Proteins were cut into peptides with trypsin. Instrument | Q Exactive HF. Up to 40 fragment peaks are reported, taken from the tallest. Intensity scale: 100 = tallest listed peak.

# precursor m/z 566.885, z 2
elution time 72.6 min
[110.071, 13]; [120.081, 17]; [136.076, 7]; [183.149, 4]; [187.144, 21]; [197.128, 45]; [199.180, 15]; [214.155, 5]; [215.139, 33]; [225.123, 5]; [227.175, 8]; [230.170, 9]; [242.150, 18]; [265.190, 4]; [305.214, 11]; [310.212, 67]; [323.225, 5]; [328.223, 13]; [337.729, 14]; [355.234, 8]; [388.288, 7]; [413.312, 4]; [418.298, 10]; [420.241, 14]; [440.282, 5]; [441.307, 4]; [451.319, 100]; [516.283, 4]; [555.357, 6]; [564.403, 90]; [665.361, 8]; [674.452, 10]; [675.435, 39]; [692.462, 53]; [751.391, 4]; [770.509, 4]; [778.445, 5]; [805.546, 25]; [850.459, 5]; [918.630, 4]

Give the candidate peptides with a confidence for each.
LTLLQLK[TMTpro]
P(correct): 99%

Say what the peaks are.
187.144 -> a2 | 197.128 -> b2-H2O | 199.180 -> LL-CO internal | 214.155 -> LQ-CO internal | 215.139 -> b2 | 227.175 -> LL internal | 242.150 -> LQ internal | 305.214 -> whole tag | 310.212 -> b3-H2O | 328.223 -> b3 | 355.234 -> LLQ internal | 413.312 -> a4 | 441.307 -> b4 | 451.319 -> y1 | 564.403 -> y2 | 674.452 -> y3-H2O | 675.435 -> y3-NH3 | 692.462 -> y3 | 805.546 -> y4 | 918.630 -> y5

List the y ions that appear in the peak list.
y1, y2, y3, y4 and y5.

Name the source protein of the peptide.
Putative phospholipase B-like 2 (Plbd2, Q4QQW8), residues 180 to 186 (other genes whose proteins hold it: 1).

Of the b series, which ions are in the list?
b2, b3 and b4.

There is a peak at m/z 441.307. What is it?
m/z 441.307 is assigned as b4, that is, the first 4 residues (LTLL), charge 1+.